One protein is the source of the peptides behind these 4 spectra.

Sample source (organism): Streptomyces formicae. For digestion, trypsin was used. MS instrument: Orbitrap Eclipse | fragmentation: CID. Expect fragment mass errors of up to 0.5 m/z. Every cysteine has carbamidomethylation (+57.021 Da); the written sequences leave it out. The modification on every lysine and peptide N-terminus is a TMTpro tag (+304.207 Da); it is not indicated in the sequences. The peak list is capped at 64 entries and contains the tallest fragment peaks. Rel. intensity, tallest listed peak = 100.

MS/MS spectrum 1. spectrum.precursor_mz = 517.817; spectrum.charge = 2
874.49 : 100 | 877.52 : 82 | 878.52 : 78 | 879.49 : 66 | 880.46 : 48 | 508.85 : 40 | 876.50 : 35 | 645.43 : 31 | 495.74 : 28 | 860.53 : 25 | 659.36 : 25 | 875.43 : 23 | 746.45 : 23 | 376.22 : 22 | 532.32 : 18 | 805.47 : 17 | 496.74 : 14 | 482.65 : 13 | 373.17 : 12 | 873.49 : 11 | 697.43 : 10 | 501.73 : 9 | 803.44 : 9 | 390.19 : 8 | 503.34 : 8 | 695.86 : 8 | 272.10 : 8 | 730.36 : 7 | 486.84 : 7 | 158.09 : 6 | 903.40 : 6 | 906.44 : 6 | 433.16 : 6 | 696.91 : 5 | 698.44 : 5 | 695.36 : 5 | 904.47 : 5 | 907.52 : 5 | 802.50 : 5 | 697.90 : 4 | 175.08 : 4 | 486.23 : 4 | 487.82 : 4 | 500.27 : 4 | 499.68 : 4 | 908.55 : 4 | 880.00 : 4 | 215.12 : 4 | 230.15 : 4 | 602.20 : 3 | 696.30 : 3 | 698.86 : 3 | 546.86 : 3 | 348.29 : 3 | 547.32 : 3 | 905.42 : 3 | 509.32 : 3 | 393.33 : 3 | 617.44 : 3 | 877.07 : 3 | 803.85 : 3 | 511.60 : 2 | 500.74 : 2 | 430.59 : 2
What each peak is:
- y1 +R, 175.08
- y4 +TGG, 390.19
- y5 +L, 503.34
- y7 +GV, 659.36
- b1 +A, 376.22
- b2 +G, 433.16
- b3 +V, 532.32
- b4 +L, 645.43
- b5 +T, 746.45
- b6 +G, 803.44
- b7 +G, 860.53
- y1-NH3, 158.09
- y2-NH3, 215.12
- y3-NH3, 272.10
- y4-NH3, 373.17
- y5-NH3, 486.23
- a1, 348.29
- a4, 617.44
- p-H2O²⁺, 508.85
Candidate peptides: {"AGVLTGGR": "confident, 99%"}

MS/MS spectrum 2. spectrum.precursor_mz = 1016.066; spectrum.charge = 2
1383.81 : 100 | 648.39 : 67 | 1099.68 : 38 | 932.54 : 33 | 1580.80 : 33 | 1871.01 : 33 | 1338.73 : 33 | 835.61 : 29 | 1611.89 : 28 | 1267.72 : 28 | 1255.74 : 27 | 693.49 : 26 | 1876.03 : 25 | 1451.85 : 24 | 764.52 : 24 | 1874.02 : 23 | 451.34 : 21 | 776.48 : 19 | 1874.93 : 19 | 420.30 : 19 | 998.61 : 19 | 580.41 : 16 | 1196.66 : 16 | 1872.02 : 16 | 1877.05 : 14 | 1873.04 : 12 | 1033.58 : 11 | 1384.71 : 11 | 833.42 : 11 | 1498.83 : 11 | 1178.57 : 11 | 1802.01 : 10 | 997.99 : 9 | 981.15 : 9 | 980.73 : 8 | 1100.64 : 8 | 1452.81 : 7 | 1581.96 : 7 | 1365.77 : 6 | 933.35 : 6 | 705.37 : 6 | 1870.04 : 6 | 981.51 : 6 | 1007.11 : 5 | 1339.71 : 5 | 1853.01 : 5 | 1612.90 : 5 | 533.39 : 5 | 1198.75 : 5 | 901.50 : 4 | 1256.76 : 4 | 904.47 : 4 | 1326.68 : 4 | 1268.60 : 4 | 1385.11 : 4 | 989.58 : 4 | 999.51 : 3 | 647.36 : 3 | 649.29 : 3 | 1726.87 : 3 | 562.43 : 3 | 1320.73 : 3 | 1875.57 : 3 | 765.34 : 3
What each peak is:
- y1 +K, 451.34
- y2 +E, 580.41
- y3 +L, 693.49
- y4 +A, 764.52
- y5 +A, 835.61
- y6 +Y, 998.61
- y7 +T, 1099.68
- y8 +V, 1198.75
- y9 +G, 1255.74
- y10 +A, 1326.68
- y11 +G, 1383.81
- y12 +D, 1498.83
- y13 +L, 1611.89
- b1 +D, 420.30
- b2 +L, 533.39
- b3 +D, 648.39
- b4 +G, 705.37
- b5 +A, 776.48
- b6 +G, 833.42
- b7 +V, 932.54
- b8 +T, 1033.58
- b9 +Y, 1196.66
- b10 +A, 1267.72
- b11 +A, 1338.73
- b12 +L, 1451.85
- b13 +E, 1580.80
- y2-H2O, 562.43
- y11-H2O, 1365.77
- b9-H2O, 1178.57
- b11-H2O, 1320.73
- a7, 904.47
- p-H2O²⁺, 1007.11
- b3+i, 649.29
- y4+i, 765.34
- b7+i, 933.35
- y6+i, 999.51
- y7+i, 1100.64
- y9+i, 1256.76
- b10+i, 1268.60
- b11+i, 1339.71
- y11+i, 1384.71
- b12+i, 1452.81
- b13+i, 1581.96
- y13+i, 1612.90
Candidate peptides: {"DLDGAGVTYAALEK": "confident, 99%"}

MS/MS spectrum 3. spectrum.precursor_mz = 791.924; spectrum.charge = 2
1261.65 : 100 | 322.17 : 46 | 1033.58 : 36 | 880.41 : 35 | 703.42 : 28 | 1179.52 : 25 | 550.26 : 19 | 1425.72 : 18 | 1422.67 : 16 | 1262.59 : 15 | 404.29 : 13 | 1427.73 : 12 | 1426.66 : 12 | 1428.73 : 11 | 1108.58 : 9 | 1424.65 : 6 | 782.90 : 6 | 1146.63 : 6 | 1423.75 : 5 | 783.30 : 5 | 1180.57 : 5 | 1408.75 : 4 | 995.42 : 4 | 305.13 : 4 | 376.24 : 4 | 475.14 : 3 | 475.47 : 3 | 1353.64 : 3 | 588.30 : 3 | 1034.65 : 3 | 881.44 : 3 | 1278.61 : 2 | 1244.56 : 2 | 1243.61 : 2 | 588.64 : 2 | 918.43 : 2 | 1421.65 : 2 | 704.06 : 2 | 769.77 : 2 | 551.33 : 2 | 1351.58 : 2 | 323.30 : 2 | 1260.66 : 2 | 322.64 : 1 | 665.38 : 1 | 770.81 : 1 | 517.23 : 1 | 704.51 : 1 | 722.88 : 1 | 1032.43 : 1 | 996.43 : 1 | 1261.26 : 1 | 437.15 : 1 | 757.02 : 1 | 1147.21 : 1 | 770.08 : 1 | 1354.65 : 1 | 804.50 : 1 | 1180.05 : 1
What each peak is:
- y2 +FR, 322.17
- y4 +ID, 550.26
- y7 +TND, 880.41
- y8 +D, 995.42
- y9 +L, 1108.58
- y10 +A, 1179.52
- b1 +V, 404.29
- b2 +A, 475.47
- b3 +L, 588.30
- b4 +D, 703.42
- b5 +T, 804.50
- b6 +N, 918.43
- b7 +D, 1033.58
- b8 +I, 1146.63
- b9 +D, 1261.65
- b10 +F, 1408.75
- y2-NH3, 305.13
- b9-H2O, 1243.61
- b9-NH3, 1244.56
- a1, 376.24
- p-H2O²⁺, 782.90
- y4+i, 551.33
- y7+i, 881.44
- y8+i, 996.43
- b7+i, 1034.65
- b9+i, 1262.59
Candidate peptides: {"VALDTNDIDFR": "confident, 99%"}

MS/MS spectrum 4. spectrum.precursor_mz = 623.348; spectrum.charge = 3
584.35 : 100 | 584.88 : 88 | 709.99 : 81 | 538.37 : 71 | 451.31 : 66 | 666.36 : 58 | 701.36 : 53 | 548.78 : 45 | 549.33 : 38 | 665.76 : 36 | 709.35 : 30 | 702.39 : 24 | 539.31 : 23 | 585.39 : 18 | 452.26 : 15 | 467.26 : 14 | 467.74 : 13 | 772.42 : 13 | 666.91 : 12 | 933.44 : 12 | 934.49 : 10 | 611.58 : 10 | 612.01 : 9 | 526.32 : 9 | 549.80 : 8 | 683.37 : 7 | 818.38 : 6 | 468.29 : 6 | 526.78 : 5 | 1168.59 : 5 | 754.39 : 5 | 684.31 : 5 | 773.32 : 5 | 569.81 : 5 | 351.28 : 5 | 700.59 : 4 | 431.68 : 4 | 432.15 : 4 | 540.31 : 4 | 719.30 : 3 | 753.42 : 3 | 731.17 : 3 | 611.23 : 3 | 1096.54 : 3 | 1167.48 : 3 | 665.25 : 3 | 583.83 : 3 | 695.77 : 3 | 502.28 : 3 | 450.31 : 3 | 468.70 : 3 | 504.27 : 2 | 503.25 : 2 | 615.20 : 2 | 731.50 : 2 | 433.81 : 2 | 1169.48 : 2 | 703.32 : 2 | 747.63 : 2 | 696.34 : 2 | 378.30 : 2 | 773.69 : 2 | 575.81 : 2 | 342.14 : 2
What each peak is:
- y1 +K, 451.31
- y2 +S, 538.37
- y3 +Y, 701.36
- y3²⁺, 351.28
- y4 +A, 772.42
- b5²⁺, 431.68
- b6 +A, 933.44
- b6²⁺, 467.26
- b7 +Y, 1096.54
- b7²⁺, 548.78
- b8²⁺ +A, 584.35
- b9²⁺ +Y, 665.76
- b10²⁺ +S, 709.35
- y3-H2O, 683.37
- y4-H2O, 754.39
- y1+i, 452.26
- y2+i, 539.31
- y3+i, 702.39
- y4+i, 773.32
Candidate peptides: {"LTVEDAYAYSK": "confident, 99%"}

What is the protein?
NADH-quinone oxidoreductase (KY5_4713, A0A291QDF5).

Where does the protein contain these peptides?
AGVLTGGR (333-340), LTVEDAYAYSK (341-351), VALDTNDIDFR (355-365), DLDGAGVTYAALEK (387-400).

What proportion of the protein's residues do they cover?
That is 44 of 837 residues, so 5%.